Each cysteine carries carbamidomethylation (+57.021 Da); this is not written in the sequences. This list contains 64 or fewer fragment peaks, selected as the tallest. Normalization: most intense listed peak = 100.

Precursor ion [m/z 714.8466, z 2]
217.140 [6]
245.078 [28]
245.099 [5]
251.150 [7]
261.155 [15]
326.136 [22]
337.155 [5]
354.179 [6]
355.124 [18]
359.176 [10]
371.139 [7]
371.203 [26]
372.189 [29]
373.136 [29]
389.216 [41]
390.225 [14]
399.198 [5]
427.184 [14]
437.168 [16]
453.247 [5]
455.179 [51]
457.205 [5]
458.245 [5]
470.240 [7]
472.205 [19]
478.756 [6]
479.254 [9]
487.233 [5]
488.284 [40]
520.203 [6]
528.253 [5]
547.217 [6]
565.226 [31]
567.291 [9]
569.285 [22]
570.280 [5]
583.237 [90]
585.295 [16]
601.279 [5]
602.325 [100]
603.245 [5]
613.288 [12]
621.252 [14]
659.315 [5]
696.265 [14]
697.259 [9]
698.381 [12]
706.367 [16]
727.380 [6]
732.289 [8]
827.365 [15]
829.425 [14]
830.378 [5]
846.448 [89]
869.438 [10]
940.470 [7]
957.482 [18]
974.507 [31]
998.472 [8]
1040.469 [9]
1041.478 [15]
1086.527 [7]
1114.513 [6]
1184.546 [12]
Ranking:
1. [Glu->pyro-Glu]-EVDEQMLNVQNK (good)
Modifications: cyclisation to pyroglutamate on the N-terminus
Calculated monoisotopic mass: 1427.6715 Da
Mass error: +5.0 ppm
Explained intensity: 76%
Cleavages seen: 8 of 11
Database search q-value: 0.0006
Order taken from the database: V2-D3, M6-L7, N11-K12
Annotation: 245.08 int(DE); 261.16 y2; 326.14 b3; 355.12 int(DEQ-H2O); 359.18 int(MLN); 371.20 y3-H2O; 372.19 y3-NH3; 373.14 int(DEQ); 389.22 y3; 427.18 a4; 437.17 b4-H2O; 455.18 b4; 458.25 int(MLNV); 472.21 int(VDEQ); 487.23 int(QMLN); 488.28 y4; 565.23 b5-H2O; 583.24 b5; 585.30 y5-NH3; 601.28 y10-NH3^2+; 602.33 y5; 659.32 y11^2+; 696.27 b6-H2O; 697.26 b6-NH3; 698.38 y6-NH3; 827.37 b7; 829.43 y7-NH3; 846.45 y7; 957.48 y8-NH3; 974.51 y8; 1040.47 b9; 1086.53 y9-NH3

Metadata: Biological source: Adineta vaga. The sample: material: whole animal soluble protein extract. Proteolysis was carried out with trypsin. MS used: timsTOF Pro.